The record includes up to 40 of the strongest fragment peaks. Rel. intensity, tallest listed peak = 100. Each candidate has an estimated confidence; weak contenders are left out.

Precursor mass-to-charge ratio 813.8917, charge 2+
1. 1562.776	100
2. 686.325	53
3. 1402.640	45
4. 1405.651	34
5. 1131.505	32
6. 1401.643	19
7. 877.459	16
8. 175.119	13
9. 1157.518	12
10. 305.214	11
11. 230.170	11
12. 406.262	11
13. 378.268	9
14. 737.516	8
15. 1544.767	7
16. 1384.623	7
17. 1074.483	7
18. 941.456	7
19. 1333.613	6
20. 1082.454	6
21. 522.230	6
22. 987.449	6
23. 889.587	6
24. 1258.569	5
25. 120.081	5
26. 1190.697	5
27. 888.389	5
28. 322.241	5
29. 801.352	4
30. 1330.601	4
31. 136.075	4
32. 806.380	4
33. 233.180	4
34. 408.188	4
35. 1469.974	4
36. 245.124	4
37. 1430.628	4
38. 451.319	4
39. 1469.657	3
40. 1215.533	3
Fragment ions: y1 = 175.119; y5 = 686.325; y6 = 801.352; y7 = 888.389; y8 = 987.449; y9 = 1074.483; b1 = 406.262; b6 = 941.456; y2-NH3 = 245.124; y3-NH3 = 408.188; y4-NH3 = 522.230; y10-CH4SO = 1157.518; b6-CH4SO = 877.459; a1 = 378.268; immonium F = 120.081; immonium Y = 136.075; cleaved tag = 305.214
Peptide: [TMTpro]-TM[Oxidation]SVSDFNYSR
Estimated probability: 99%
Alternatives: -
Elemental formula: C63[13C]7H108N16[15N]2O24S
Precursor mass error: +0.5 ppm
Matched intensity: 35%
Bonds covered: 7 of 10
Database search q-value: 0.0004
Protein: Erbin (Erbin, Q80TH2)
Species: Mus musculus
Observed mass: 1625.769 Da

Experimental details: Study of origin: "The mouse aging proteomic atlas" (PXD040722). Sample species: Mus musculus. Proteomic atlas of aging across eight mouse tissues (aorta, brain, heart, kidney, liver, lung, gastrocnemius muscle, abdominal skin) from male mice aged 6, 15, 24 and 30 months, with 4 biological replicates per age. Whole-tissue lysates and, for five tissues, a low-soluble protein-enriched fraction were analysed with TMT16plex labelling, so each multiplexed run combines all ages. Experimental condition: strain: C57BL/6J; genotype: wild type; mixed in run: ages 6, 15, 24 and 30 months. Digestion: trypsin. The mass spectrometer was Orbitrap Fusion Lumos.